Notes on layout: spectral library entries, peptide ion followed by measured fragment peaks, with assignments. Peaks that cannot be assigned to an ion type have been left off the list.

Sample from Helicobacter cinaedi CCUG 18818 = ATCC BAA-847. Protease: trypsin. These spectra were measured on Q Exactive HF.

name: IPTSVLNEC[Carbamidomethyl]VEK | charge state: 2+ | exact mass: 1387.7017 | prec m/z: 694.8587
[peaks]
[129.102, 1.000] <y1-H2O>
[130.086, 0.170] <y1-NH3>
[147.113, 0.353] <y1>
[171.113, 0.263] <internal PT-CO>
[183.149, 0.209] <a2>
[187.108, 0.126] <internal SV>
[199.108, 0.279] <internal PT>
[211.144, 0.175] <b2>
[258.146, 0.133] <y2-H2O>
[268.129, 0.180] <internal PTS-H2O>
[286.140, 0.128] <internal PTS>
[385.209, 0.136] <internal PTSV>
[498.292, 0.110] <b5>
[535.256, 0.155] <y4>
[638.317, 0.332] <y11++>
[778.338, 0.393] <y6>
[891.423, 0.502] <y7>
[990.493, 0.216] <y8>
[1077.523, 0.623] <y9>
[1178.574, 0.572] <y10>
[1275.630, 0.127] <y11>
Assignment confidence: 0.99

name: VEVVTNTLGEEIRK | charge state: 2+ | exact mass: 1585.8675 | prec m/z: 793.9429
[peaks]
[129.102, 0.096] <y1-H2O>
[143.118, 0.090] <internal LG-CO>
[171.113, 0.227] <internal LG>
[171.149, 0.078] <internal VV-CO>
[199.144, 0.066] <internal VV>
[201.123, 0.250] <a2>
[229.118, 1.000] <b2>
[303.213, 0.060] <y2>
[328.187, 0.529] <b3>
[416.298, 0.073] <y3>
[427.257, 0.044] <b4>
[545.338, 0.064] <y4>
[580.814, 0.077] <y10++>
[630.350, 0.079] <y11++>
[679.887, 0.051] <y12++>
[731.404, 0.339] <y6>
[844.489, 0.205] <y7>
[945.535, 0.242] <y8>
[1059.580, 0.323] <y9>
[1142.620, 0.062] <y10-H2O>
[1143.611, 0.144] <y10-NH3>
[1160.628, 0.688] <y10>
[1259.697, 0.322] <y11>
[1358.760, 0.128] <y12>
Assignment confidence: 0.99

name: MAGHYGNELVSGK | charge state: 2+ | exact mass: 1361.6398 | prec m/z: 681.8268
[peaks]
[110.071, 0.385] <imm H>
[129.102, 0.597] <y1-H2O>
[130.086, 0.226] <y1-NH3>
[147.112, 0.243] <y1>
[195.089, 0.175] <internal GH>
[204.134, 0.429] <y2>
[291.165, 1.000] <y3>
[369.169, 0.473] <a4>
[390.234, 0.286] <y4>
[397.168, 0.312] <b4>
[532.233, 0.173] <a5>
[560.227, 0.181] <b5>
[803.424, 0.487] <y8>
[860.332, 0.555] <b8>
[966.487, 0.509] <y9>
[973.415, 0.237] <b9>
Assignment confidence: 0.99

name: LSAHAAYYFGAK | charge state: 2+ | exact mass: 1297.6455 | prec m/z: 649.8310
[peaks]
[110.072, 1.000] <imm H>
[120.081, 0.753] <imm F>
[129.102, 0.654] <y1-H2O>
[130.087, 0.314] <y1-NH3>
[136.076, 0.383] <imm Y>
[147.113, 0.603] <y1>
[181.109, 0.180] <internal AH-CO>
[183.112, 0.210] <b2-H2O>
[209.104, 0.427] <internal AH>
[218.150, 0.151] <y2>
[275.173, 0.349] <y3>
[296.134, 0.166] <internal SAH>
[381.225, 0.310] <a4>
[409.221, 0.213] <b4>
[422.242, 0.394] <y4>
[480.258, 0.165] <b5>
[514.253, 0.672] <y9++>
[551.293, 0.214] <b6>
[585.302, 0.275] <y5>
[593.285, 0.179] <y11++>
[714.363, 0.212] <b7>
[748.368, 0.280] <y6>
[819.408, 0.633] <y7>
[877.422, 0.182] <b8>
[890.443, 0.898] <y8>
[1027.494, 0.149] <y9>
Assignment confidence: 0.99

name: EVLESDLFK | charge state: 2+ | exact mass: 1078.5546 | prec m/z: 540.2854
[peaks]
[102.055, 0.084] <a1>
[120.081, 0.107] <imm F>
[129.102, 0.139] <y1-H2O>
[130.086, 0.082] <y1-NH3>
[147.113, 0.172] <y1>
[201.123, 1.000] <a2>
[211.108, 0.112] <b2-H2O>
[215.139, 0.153] <internal LE-CO>
[229.118, 0.200] <b2>
[243.134, 0.240] <internal LE>
[276.171, 0.045] <y2-H2O>
[294.181, 0.456] <y2>
[314.097, 0.075] <internal ESD-H2O>
[316.150, 0.161] <internal SDL>
[324.192, 0.080] <b3-H2O>
[332.109, 0.158] <internal ESD>
[407.265, 0.184] <y3>
[445.194, 0.179] <internal LESD>
[463.220, 0.046] <internal SDLF>
[522.291, 0.103] <y4>
[530.282, 0.062] <a5>
[558.278, 0.036] <b5>
[609.324, 0.576] <y5>
[720.356, 0.259] <y6-H2O>
[738.367, 0.645] <y6>
[851.451, 0.522] <y7>
Assignment confidence: 0.99

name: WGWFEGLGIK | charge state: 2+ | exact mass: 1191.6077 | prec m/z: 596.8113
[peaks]
[120.081, 0.086] <imm F>
[129.102, 0.060] <y1-H2O>
[130.086, 0.056] <y1-NH3>
[147.112, 0.082] <y1>
[159.092, 1.000] <imm W>
[244.108, 0.115] <b2>
[260.196, 0.034] <y2>
[277.117, 0.037] <internal FE>
[317.218, 0.181] <y3>
[334.140, 0.046] <internal FEG>
[430.301, 0.056] <y4>
[466.749, 0.036] <y8-NH3++>
[487.324, 0.283] <y5>
[616.368, 0.175] <y6>
[763.435, 0.443] <y7>
[949.512, 0.130] <y8>
[1006.534, 0.288] <y9>
Assignment confidence: 0.99